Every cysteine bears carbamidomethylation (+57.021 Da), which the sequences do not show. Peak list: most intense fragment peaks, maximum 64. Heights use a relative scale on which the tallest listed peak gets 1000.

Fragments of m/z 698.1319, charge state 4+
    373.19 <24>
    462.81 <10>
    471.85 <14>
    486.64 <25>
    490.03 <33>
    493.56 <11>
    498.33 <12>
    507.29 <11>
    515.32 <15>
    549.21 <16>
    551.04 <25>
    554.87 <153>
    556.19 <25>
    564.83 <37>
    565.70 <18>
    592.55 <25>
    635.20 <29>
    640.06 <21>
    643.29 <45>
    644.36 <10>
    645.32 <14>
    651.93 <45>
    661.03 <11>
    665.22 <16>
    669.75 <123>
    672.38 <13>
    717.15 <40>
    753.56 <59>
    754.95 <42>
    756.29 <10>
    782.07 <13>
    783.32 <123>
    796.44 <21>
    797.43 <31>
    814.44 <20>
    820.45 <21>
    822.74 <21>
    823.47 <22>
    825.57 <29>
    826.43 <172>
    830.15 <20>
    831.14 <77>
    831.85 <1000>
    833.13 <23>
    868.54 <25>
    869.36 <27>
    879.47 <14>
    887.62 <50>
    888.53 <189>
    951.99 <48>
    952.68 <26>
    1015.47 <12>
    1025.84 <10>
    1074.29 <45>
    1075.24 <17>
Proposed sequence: DAKSLQPFKLPGGTIEENRSRHPLV [0.90]
PTMs: none | Molecular formula: C123H201N37O37 | Calculated monoisotopic mass: 2788.4984 Da | Backbone bonds with an ion: 4 of 24 | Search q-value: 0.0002
Ion assignments: 831.85: y15²⁺; 783.32: y14²⁺; 887.62: b8; 951.99: y17²⁺; 1074.29: y19²⁺; 643.29: b6; 564.83: b10²⁺; 869.36: b8-H2O; 644.36: b6+i

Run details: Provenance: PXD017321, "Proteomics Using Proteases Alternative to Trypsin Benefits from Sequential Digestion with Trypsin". Sample from Schizosaccharomyces pombe OY26. Sample conditions: strain: oy26; material: whole cell lysate; extract: in-gel digest with AspN. Proteins were subjected to digestion with Asp-N. The measurements used LTQ Orbitrap Elite as the mass spectrometer and CID for fragmentation. The fragment scans are low resolution (about ±0.5 m/z).